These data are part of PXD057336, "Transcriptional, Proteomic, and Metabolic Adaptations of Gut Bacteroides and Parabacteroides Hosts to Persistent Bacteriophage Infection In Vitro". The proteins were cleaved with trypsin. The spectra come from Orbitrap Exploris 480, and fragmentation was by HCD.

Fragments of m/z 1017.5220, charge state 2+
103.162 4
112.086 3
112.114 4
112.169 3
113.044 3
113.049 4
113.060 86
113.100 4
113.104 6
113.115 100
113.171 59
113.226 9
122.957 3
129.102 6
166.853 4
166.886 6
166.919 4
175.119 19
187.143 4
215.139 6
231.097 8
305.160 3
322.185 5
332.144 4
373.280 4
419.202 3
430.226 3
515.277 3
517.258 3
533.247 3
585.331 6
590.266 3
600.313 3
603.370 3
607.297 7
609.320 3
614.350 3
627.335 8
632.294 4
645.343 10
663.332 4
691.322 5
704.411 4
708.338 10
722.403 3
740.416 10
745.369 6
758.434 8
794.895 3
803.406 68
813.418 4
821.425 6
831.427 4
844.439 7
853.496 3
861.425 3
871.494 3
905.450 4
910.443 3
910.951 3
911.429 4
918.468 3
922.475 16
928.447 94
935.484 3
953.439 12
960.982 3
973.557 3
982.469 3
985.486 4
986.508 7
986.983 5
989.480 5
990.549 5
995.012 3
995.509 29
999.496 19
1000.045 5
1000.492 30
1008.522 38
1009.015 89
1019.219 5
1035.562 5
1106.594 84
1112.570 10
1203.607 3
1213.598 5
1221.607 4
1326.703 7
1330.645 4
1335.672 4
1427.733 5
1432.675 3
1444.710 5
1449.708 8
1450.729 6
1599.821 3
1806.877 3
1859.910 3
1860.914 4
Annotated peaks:
y1: 175.119
y2: 322.185
y5: 607.297
y6: 708.338
y7: 821.425
y8: 922.475
y9: 1035.562
y10: 1106.594
y11: 1221.607
y12: 1335.672
y13: 1449.708
y14^2: 803.406
y16^2: 910.443
y17^2: 960.982
b2: 215.139
b5: 585.331
b7: 813.418
b8: 928.447
b9: 999.496
b10: 1112.570
b11: 1213.598
b12: 1326.703
b13: 1427.733
b17: 1859.910
y2-NH3: 305.160
y3-NH3: 419.202
y4-NH3: 533.247
y5-NH3: 590.266
y6-NH3: 691.322
y8-NH3: 905.450
y11-H2O: 1203.607
y13-NH3: 1432.675
y14-NH3^2: 794.895
b8-NH3: 911.429
b9-NH3: 982.469
a2: 187.143
parent-H2O^2: 1008.522
parent-NH3^2: 1009.015
imm. R-NH3: 112.086
y16^2 iso1: 910.951
b17 iso1: 1860.914
Match: LTVDRNNDAITLTGNNFR - 0.99
Modifications: none
Formula: C85H140N28O30
Calculated monoisotopic mass: 2033.0290 Da
Precursor mass error: +0.2 ppm
Measured neutral mass: 2033.029 Da